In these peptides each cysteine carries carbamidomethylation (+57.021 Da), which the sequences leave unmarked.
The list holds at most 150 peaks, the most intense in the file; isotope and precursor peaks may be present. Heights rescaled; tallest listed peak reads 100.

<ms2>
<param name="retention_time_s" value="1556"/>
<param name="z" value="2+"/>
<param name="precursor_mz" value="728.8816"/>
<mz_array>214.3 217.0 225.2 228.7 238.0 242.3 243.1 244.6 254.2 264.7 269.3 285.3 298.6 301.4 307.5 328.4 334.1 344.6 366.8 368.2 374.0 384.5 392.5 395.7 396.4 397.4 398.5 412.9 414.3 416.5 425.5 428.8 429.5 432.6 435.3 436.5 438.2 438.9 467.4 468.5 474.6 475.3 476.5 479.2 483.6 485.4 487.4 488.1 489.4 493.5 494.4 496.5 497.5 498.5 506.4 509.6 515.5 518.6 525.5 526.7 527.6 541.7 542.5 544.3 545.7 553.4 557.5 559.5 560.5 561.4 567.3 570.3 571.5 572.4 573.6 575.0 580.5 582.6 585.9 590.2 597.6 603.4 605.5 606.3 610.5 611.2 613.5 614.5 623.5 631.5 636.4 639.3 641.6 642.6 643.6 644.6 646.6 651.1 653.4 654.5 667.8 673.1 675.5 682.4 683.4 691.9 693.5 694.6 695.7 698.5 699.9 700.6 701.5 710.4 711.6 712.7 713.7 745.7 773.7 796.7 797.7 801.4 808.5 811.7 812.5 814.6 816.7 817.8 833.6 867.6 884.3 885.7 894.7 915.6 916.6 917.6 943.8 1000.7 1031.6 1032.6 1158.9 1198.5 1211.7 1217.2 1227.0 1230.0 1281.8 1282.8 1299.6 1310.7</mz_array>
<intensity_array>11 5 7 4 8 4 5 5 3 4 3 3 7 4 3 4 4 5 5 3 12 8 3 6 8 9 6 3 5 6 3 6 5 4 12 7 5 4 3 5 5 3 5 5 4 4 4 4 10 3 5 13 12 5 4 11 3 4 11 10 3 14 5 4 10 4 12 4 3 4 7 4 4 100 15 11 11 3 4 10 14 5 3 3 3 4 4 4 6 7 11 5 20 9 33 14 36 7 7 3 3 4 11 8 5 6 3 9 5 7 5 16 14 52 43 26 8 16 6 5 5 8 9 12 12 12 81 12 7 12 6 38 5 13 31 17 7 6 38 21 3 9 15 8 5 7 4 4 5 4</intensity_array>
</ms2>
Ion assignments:
475.3,y5
572.4,y6 +P
643.6,y7 +A
916.6,y9 +WS
1031.6,y10 +D
700.6,y14(2+)
242.3,b3 +GAI
814.6,b8
885.7,b9 +A
1211.7,b13
867.6,b9-H2O
214.3,a3
644.6,y7 isotope
917.6,y9 isotope
1032.6,y10 isotope
Peptide call: GAIALDWSAPGTAAR, probability 0.90
Formula: C64H101N19O20 | Calculated monoisotopic mass: 1455.7470 Da | Precursor mass error: +1.1 ppm | Cleavages seen: 8 of 14 | Stretches of unproven order: A2-I3, A4-L5, W7-S8, G11-A13, A14-R15

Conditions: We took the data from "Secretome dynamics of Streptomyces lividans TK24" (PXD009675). Organism(s): Streptomyces lividans TK24. Conditions of this sample: strain: TK24; material: culture supernatant (secretome); medium: minimal medium; time: late-log exponential phase; method: in-solution digestion. The enzyme used for digestion was trypsin. The fragments were produced by CID. Fragments were measured at unit resolution, so match them within 0.5 m/z.